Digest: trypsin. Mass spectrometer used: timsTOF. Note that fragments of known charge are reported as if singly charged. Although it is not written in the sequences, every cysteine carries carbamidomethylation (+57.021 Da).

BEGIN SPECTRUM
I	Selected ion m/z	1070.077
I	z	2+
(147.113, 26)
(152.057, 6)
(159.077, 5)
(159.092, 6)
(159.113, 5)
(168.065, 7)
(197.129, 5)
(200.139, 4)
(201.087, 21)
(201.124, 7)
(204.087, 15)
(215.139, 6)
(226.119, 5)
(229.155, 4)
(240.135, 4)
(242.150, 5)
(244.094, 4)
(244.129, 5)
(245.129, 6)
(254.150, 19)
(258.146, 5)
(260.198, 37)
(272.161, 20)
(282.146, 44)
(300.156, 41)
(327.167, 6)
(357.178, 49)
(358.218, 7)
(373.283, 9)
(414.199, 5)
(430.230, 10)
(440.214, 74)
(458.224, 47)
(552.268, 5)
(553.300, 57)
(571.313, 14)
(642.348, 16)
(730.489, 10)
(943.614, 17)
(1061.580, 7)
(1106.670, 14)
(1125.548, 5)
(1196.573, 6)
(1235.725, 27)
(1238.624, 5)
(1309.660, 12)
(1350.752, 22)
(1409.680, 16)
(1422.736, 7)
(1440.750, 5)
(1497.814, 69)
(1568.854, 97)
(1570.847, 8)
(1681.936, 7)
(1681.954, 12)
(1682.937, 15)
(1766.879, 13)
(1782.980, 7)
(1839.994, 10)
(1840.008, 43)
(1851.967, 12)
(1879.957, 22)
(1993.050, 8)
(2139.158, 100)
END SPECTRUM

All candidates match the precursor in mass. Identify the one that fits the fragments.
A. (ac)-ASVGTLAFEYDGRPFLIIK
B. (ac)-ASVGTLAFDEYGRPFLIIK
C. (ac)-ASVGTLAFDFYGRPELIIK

B, i.e. (ac)-ASVGTLAFDEYGRPFLIIK.

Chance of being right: 99%
Peak annotations:
y1: 147.11
int GT: 159.08
int TL-H2O: 197.13
b2: 201.09
int TL: 215.14
int SVG-H2O: 226.12
int VGT-H2O: 240.14
int SVG: 244.13
int PF: 245.13
int VGT: 258.15
y2: 260.20
a3: 272.16
b3-H2O: 282.15
b3: 300.16
b4: 357.18
y3: 373.28
a5: 430.23
b5-H2O: 440.21
b5: 458.22
b6-H2O: 553.30
b6: 571.31
b7: 642.35
y6: 730.49
y8: 943.61
y9: 1106.67
y10: 1235.73
y11: 1350.75
b13: 1409.68
y12: 1497.81
y13: 1568.85
y14: 1681.94
b16: 1766.88
y15: 1782.98
y16: 1839.99
a17: 1851.97
b17: 1879.96
b18: 1993.05
parent: 2139.16